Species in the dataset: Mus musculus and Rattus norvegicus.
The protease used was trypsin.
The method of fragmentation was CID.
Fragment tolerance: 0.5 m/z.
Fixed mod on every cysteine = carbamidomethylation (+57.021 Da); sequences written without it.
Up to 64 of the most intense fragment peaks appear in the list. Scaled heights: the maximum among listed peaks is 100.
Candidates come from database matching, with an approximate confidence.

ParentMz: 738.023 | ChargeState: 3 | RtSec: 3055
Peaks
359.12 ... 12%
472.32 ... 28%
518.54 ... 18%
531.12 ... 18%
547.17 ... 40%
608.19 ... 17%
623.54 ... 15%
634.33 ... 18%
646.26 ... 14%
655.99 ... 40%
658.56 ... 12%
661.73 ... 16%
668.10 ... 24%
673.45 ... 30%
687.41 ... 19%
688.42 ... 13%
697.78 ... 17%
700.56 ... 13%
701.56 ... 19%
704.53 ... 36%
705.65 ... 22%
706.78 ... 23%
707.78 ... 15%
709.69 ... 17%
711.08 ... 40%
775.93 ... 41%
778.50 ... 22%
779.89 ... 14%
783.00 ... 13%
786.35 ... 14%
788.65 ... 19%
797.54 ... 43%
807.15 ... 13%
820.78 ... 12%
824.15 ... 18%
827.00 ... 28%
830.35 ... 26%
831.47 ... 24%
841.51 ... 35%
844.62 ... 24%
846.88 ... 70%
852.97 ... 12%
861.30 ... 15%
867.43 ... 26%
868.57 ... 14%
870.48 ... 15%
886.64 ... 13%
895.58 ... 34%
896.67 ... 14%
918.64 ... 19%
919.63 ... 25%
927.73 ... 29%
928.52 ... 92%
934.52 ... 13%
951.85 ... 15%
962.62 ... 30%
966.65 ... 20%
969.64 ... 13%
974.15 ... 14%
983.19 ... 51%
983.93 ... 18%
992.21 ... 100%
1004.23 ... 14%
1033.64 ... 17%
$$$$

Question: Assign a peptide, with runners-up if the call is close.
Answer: TKENSPHWEHVDLTDIYK
How sure: 99%

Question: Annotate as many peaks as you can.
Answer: y7 at 867.43 | y8 at 966.65 | y13++ at 827.00 | y14++ at 870.48 | y15++ at 927.73 | y16++ at 992.21 | y17+++ at 704.53 | b3 at 359.12 | b11++ at 673.45 | b15++ at 895.58 | b16++ at 951.85 | b17++ at 1033.64 | y12++ or b13-H2O++ at 778.50 | y7 13C at 868.57

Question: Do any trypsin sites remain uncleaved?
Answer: 1, on the C-terminal side of K2.

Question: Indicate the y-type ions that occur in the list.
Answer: y7, y8, y13, y14, y15, y16 and y17.

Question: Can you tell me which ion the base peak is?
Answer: m/z 992.21, ion y16++, the last 16 residues (ENSPHWEHVDLTDIYK), charge 2+.